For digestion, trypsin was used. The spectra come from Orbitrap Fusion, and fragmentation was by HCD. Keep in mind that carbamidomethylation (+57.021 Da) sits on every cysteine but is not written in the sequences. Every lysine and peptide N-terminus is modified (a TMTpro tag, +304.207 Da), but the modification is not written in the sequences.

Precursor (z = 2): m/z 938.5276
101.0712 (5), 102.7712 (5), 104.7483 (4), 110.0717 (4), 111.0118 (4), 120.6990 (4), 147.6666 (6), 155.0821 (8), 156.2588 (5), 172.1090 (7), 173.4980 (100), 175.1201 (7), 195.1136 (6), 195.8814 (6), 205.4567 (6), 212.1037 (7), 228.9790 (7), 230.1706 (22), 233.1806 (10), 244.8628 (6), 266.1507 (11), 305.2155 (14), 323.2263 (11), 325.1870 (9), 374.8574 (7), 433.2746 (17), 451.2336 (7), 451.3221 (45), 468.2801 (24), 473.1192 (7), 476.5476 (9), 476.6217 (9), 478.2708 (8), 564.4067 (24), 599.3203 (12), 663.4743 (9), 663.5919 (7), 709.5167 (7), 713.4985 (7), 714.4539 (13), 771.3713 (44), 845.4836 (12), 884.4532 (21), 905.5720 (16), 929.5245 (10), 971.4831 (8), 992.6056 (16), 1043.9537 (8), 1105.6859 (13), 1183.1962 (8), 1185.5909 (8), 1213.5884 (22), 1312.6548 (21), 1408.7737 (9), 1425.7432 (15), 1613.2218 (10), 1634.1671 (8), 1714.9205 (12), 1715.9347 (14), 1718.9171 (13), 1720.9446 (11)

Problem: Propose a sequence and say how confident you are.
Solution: {"YMGDLSGGQVLK": "secure"}

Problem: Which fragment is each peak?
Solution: 451.3221 (y1) | 771.3713 (b4) | 468.2801 (b1) | 564.4067 (y2) | 1213.5884 (b9) | 1312.6548 (b10) | 884.4532 (b5) | 905.5720 (y6) | 992.6056 (y7) | 1425.7432 (b11) | 305.2155 (tag ion) | 1105.6859 (y8) | 599.3203 (b2) | 929.5245 (precursor-H2O^2) | 663.4743 (y3) | 1408.7737 (y11) | 1185.5909 (a9) | 971.4831 (b6) | 101.0712 (immonium Q)